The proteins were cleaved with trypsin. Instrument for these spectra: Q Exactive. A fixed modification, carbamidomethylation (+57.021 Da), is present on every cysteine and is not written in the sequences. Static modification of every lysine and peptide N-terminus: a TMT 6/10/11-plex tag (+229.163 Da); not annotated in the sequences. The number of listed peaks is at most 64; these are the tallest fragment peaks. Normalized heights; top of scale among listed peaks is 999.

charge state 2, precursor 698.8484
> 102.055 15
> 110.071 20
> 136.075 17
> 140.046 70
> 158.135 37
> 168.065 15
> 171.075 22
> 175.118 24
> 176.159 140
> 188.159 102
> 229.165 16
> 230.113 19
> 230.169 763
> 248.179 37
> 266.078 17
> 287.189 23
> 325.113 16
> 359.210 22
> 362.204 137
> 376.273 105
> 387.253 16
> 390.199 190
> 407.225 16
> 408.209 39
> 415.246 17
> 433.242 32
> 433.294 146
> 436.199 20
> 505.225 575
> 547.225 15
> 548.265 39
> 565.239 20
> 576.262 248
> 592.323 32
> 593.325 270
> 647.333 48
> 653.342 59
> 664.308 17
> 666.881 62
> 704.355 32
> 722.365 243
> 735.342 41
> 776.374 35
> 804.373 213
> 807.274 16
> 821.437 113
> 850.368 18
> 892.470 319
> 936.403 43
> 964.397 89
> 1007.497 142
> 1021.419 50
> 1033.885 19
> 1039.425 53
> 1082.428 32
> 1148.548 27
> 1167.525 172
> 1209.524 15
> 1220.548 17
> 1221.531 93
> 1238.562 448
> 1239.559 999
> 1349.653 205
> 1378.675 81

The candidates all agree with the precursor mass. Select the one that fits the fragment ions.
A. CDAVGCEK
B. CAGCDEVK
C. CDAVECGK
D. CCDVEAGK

Chosen: C (CDAVECGK).

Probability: 99%
Fragment matches: tag ion = 230.169 | b2 = 505.225 | y6 = 892.470 | y3 = 593.325 | b3 = 576.262 | y4 = 722.365 | b5 = 804.373 | b1 = 390.199 | y2 = 433.294 | y7 = 1007.497 | a1 = 362.204 | y5 = 821.437 | y1 = 376.273 | b6 = 964.397 | b7 = 1021.419 | a6 = 936.403 | a3 = 548.265 | a5 = 776.374 | y4-H2O = 704.355 | imm(E) = 102.055